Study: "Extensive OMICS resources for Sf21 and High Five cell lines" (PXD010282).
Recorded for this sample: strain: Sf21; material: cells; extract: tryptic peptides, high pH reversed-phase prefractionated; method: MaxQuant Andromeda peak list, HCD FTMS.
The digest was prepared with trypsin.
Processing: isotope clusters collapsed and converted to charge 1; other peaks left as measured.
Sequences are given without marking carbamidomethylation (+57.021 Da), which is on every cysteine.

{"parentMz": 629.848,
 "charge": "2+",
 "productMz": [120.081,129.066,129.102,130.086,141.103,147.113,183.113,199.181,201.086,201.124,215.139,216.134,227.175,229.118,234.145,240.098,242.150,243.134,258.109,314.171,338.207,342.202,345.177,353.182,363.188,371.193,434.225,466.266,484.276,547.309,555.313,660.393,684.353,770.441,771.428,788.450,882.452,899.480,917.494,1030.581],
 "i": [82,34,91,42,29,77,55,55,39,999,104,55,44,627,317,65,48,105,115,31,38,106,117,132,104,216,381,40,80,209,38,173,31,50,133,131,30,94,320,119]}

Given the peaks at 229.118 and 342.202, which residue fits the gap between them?
Difference 113.084, in line with leucine or isoleucine (L/I) (residue mass 113.084).

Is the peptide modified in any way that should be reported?
The answer is no.

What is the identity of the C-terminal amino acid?
K = lysine.

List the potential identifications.
* DLIEQLIAESK, probability 99%

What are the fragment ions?
mz,ion
147.113,y(1)
234.145,y(2)
363.188,y(3)
434.225,y(4)
547.309,y(5)
660.393,y(6)
788.450,y(7)
917.494,y(8)
1030.581,y(9)
229.118,b(2)
342.202,b(3)
129.102,y(1)-H2O
130.086,y(1)-NH3
216.134,y(2)-H2O
345.177,y(3)-H2O
770.441,y(7)-H2O
771.428,y(7)-NH3
899.480,y(8)-H2O
201.124,a(2)
199.181,internal LI-CO
201.086,internal AE
215.139,internal IE-CO
227.175,internal LI
240.098,internal EQ-H2O
242.150,internal QL
243.134,internal IE
258.109,internal EQ
314.171,internal IAE
353.182,internal IEQ-H2O
371.193,internal IEQ
484.276,internal LIEQ

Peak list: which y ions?
y1, y2, y3, y4, y5, y6, y7, y8 and y9.